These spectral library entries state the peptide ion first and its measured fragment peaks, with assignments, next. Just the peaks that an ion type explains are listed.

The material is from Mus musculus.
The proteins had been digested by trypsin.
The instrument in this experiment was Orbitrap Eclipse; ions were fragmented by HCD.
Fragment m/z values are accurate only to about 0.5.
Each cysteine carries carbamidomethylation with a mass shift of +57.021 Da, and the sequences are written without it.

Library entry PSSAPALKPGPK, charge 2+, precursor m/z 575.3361
185.1 [13] b2, 254.2 [11] b3-H2O
272.2 [15] b3, 315.2 [5] a4
325.2 [18] b4-H2O, 343.1 [26] b4
398.3 [25] y4, 404.2 [22] y8^2
511.2 [11] b6, 526.5 [9] y5
527.1 [16] y11^2, 566.5 [12] prec-H2O^2
752.4 [13] b8, 807.6 [100] y8
878.7 [14] y9, 965.5 [31] y10
1052.7 [18] y11
Estimated probability: 0.99

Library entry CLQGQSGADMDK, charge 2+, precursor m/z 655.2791
246.2 [100] a2, 262.2 [12] y2
274.2 [31] b2, 393.2 [16] y3
402.3 [23] b3, 459.2 [8] b4
508.2 [10] y4, 518.7 [6] y10^2
579.2 [6] y5, 636.4 [14] y6
646.2 [11] prec-H2O^2, 723.3 [31] y7
834.4 [7] y8-NH3, 890.4 [6] y9-H2O
908.4 [66] y9, 909.3 [9] y9 13C
1018.4 [9] y10-H2O, 1019.4 [55] y10-NH3
1036.4 [37] y10
Estimated probability: 0.99

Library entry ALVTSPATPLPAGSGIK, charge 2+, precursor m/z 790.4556
185.2 [58] b2, 242.1 [8] y2-H2O
243.1 [12] y2-NH3, 256.1 [14] a3
260.0 [15] y2, 284.2 [23] b3
357.2 [11] a4, 367.3 [8] b4-H2O
385.4 [24] b4, 454.3 [33] b5-H2O
461.4 [12] y5, 472.2 [15] b5
554.8 [30] y12^2, 629.4 [53] y7
630.2 [8] y7 13C, 640.2 [8] b7
839.6 [100] y9, 940.5 [26] y10
1011.6 [22] y11
Estimated probability: 0.99

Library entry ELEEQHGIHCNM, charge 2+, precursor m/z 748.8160
215.2 [52] a2, 225.2 [8] b2-H2O
243.1 [23] b2, 264.1 [8] y2
407.1 [10] y3-NH3, 424.1 [23] y3
561.2 [36] y4, 563.2 [7] y9^2
629.3 [15] b5, 674.2 [29] y5
684.4 [18] y11^2, 714.3 [8] y6-NH3
731.2 [75] y6, 739.9 [100] prec-H2O^2
766.5 [8] b6, 805.3 [8] b7-H2O
823.4 [9] b7, 868.3 [36] y7
908.3 [8] a8, 918.4 [19] b8-H2O
979.4 [12] y8-NH3, 996.4 [9] y8
1055.5 [16] b9-H2O, 1073.5 [20] b9
Estimated probability: 0.99

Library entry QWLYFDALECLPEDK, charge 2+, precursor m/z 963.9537
244.1 [7] y2-H2O, 262.2 [23] y2
287.2 [38] a2, 297.1 [27] b2-H2O
315.2 [31] b2, 373.1 [7] y3-H2O
391.2 [5] y3, 410.4 [19] b3-H2O
411.2 [37] b3-NH3, 428.2 [28] b3
429.2 [6] b3 13C, 470.2 [10] y4-H2O
488.2 [100] y4, 489.2 [5] y4 13C
573.4 [10] b4-H2O, 574.4 [16] b4-NH3
601.5 [18] y5, 720.4 [7] b5-H2O
761.3 [18] y6, 835.4 [9] b6-H2O
872.4 [6] y7-H2O, 890.4 [24] y7
906.5 [8] b7-H2O, 954.9 [36] prec-H2O^2
1003.5 [18] y8, 1019.6 [7] b8-H2O
1074.5 [25] y9
Estimated probability: 0.99